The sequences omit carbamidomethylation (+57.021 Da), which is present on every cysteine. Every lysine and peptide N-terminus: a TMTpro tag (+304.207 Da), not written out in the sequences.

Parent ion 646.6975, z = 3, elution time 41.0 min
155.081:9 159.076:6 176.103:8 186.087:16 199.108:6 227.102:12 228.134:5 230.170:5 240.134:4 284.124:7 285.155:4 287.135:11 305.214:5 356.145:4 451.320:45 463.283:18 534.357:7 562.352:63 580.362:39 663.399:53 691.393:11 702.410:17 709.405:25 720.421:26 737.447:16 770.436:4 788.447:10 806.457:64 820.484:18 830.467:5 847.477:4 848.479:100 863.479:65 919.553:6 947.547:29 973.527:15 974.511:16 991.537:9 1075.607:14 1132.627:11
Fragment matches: [(451.32, "y1 +K"), (580.36, "y2 +E"), (709.41, "y3 +E"), (806.46, "y4 +P"), (863.48, "y5 +G"), (991.54, "y6 +Q"), (463.28, "b2 +GT"), (562.35, "b3 +V"), (663.40, "b4 +T"), (720.42, "b5 +G"), (848.48, "b6 +Q"), (947.55, "b7 +V"), (1075.61, "b8 +Q"), (1132.63, "b9 +G"), (691.39, "y3-H2O"), (788.45, "y4-H2O"), (973.53, "y6-H2O"), (974.51, "y6-NH3"), (702.41, "b5-H2O"), (830.47, "b6-H2O"), (534.36, "a3"), (820.48, "a6"), (919.55, "a7"), (155.08, "GP internal"), (159.08, "TG internal"), (186.09, "GQ internal"), (199.11, "PE-CO internal"), (227.10, "PE internal"), (228.13, "QV internal"), (284.12, "GPE internal"), (285.16, "GQV internal"), (287.14, "TGQ internal"), (356.15, "PEE internal"), (305.21, "tag ion")]
Proposed sequence: GTVTGQVQGPEEK (99%)
Elemental formula: C71[13C]14H142N18[15N]4O28
Precursor neutral mass: 1937.071 Da
Residues the ladder does not order: G1-T2

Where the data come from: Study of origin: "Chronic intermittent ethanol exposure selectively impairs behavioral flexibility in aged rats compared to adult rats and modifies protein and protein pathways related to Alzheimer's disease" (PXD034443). Species: Rattus norvegicus. The sample: material: hippocampus; time: young adult (8 weeks old at start); tmt mix: ethanol gavage and water gavage rats; fraction: 20. Protease used: trypsin. The spectra were recorded on Q Exactive HF.